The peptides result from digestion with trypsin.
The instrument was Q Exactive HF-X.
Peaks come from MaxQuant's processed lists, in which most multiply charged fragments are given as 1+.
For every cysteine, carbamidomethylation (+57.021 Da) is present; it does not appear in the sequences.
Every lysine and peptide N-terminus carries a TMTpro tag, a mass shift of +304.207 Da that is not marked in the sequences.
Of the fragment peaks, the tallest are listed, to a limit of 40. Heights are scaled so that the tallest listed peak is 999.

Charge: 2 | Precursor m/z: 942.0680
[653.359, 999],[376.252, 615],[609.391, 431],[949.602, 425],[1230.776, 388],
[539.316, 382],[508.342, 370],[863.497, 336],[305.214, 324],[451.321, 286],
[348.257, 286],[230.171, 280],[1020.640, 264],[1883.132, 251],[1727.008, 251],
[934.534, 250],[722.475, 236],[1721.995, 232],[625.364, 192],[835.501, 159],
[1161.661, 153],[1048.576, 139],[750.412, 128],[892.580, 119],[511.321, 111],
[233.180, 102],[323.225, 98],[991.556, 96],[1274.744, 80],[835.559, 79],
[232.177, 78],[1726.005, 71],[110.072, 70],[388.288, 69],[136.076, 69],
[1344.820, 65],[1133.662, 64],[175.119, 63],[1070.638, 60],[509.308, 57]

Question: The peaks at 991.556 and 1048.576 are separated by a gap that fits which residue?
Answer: The gap is 57.020, which matches glycine (G), residue mass 57.021.

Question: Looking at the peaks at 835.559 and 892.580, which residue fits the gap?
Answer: That is a gap of 57.021, so it matches glycine (G) (residue mass 57.021).

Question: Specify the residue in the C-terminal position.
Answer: K, lysine.

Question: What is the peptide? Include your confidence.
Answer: AYNPLAGGLLTGK
Match probability: 0.99

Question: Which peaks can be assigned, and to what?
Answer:
imm Y	136.076
tag ion	305.214
a(1)	348.257
b(1)	376.252
y(1)	451.321
y(2)	508.342
int(PLAGGL)	509.308
a(2)	511.321
b(2)	539.316
y(3)	609.391
a(3)	625.364
b(3)	653.359
y(4)	722.475
b(4)	750.412
a(5)	835.501
y(5)	835.559
b(5)	863.497
y(6)	892.580
b(6)	934.534
y(7)	949.602
b(7)	991.556
y(8)	1020.640
b(8)	1048.576
a(9)	1133.662
b(9)	1161.661
y(10)	1230.776
b(10)	1274.744
y(11)	1344.820
precursor	1883.132